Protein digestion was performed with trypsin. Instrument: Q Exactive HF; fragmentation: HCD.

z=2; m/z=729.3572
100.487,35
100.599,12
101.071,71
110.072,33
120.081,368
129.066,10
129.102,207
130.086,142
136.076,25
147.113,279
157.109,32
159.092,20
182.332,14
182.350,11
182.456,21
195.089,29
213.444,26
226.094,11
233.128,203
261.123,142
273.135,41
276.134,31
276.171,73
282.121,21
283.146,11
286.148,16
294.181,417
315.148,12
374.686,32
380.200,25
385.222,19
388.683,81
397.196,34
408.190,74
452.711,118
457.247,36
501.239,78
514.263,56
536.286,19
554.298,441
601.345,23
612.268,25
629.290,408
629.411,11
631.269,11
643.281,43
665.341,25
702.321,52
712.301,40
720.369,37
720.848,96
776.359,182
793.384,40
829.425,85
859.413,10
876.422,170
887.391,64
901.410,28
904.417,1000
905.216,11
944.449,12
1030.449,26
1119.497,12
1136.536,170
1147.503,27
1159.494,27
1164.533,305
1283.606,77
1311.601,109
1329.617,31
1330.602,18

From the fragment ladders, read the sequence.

The precursor, m/z 729.3572 with charge state 2+, has neutral mass 1456.700 Da.

With water plus a proton (19.018) as the starting point, the y ladder from the C-terminus reads:
y1 147.113: +128.095 = K
y2 294.181: +147.068 = F
y3 457.247: +163.066 = Y
y4 554.298: +97.051 = P
y6 829.425: +275.127 = maybe F + Q, or K + M(+15.99); order not shown
y7 944.449: +115.024 = D
From: last y ion; to: whole peptide (MH+); difference: 513.26 = a gap of unknown composition

b fragments, read from the N-terminus, starting with one proton (1.007):
b2 286.148: +285.141 = maybe E + R, or V + W; order not shown
b3 385.222: +99.074 = V
b4 514.263: +129.041 = E
b5 629.290: +115.027 = D
b6 776.359: +147.069 = F
b7 904.417: +128.058 = Q
b9 1164.533: +260.116 = maybe L/I + M(+15.99), or P + Y; order not shown
b10 1311.601: +147.068 = F
What remains between the final b ion and the whole peptide (MH+, less water)? 128.10 = K

Combined: <gap 285.141>VEDFQPYFK. These steps give only the mass of each gap.

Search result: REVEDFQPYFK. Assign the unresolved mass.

285.141 Da is RE, whose residues add up to 285.144.
Whole peptide: calculated 1456.699 Da, measured 1456.700.

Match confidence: secure
Fragment matches: Imm-Q 101.071 | Imm-F 120.081 | y1-H2O 129.102 | y1-NH3 130.086 | Imm-Y 136.076 | y1 147.113 | internal PY-CO 233.128 | internal PY 261.123 | internal FQ 276.134 | y2-H2O 276.171 | b2 286.148 | y2 294.181 | b5++ 315.148 | b3 385.222 | b6++ 388.683 | internal PYF 408.190 | b7++ 452.711 | y3 457.247 | b8++ 501.239 | b4 514.263 | y4-H2O 536.286 | y4 554.298 | b5-NH3 612.268 | b5 629.290 | precursor-NH3++ 720.848 | b6 776.359 | y6 829.425 | a7 876.422 | b7-NH3 887.391 | b7 904.417 | y7 944.449 | a9 1136.536 | b9-NH3 1147.503 | b9 1164.533 | y10-H2O 1283.606 | b10 1311.601